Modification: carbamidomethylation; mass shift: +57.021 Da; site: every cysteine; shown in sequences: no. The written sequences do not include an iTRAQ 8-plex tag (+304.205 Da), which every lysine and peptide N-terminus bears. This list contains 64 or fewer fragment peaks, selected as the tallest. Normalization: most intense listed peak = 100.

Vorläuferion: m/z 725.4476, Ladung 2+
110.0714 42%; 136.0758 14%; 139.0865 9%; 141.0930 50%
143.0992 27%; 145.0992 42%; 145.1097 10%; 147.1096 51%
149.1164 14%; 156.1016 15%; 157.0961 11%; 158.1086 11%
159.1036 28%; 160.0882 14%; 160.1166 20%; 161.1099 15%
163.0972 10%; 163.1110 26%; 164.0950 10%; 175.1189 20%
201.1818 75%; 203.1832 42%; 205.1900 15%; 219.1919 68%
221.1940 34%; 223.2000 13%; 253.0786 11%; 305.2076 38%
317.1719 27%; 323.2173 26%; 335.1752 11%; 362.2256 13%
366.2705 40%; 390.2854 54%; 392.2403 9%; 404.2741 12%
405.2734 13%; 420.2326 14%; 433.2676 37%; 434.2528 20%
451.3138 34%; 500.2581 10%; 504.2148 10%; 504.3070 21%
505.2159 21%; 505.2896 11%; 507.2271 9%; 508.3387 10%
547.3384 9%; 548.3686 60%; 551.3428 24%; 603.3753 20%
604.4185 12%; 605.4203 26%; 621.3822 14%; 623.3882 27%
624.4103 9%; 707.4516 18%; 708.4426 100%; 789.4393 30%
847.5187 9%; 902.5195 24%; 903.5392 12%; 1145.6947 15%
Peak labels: y1 +K 451.3138, y2 +P 548.3686, y5 +GEI 847.5187, b1 +Q 433.2676, b2 +A 504.3070, b3 +V 603.3753, b5 +GE 789.4393, b6 +I 902.5195, a1 405.2734
Peptide matches:
  QAVGEIPK | 99%
Modified residues: only the fixed ones
Monoisotopic mass: 1448.8812 Da
Precursor mass error: -0.4 ppm
Share of listed intensity explained: 16%
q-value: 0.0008
Organism: Penaeus vannamei
Measured neutral mass: 1448.881 Da

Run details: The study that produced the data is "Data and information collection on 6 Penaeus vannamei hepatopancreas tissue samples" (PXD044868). The specimen is from Penaeus vannamei. Recorded for this sample: material: hepatopancreas; treatment: white spot syndrome virus infection; time: 12 h post infection. Enzymatic digestion was performed using trypsin. What were the spectra measured on? Q Exactive HF.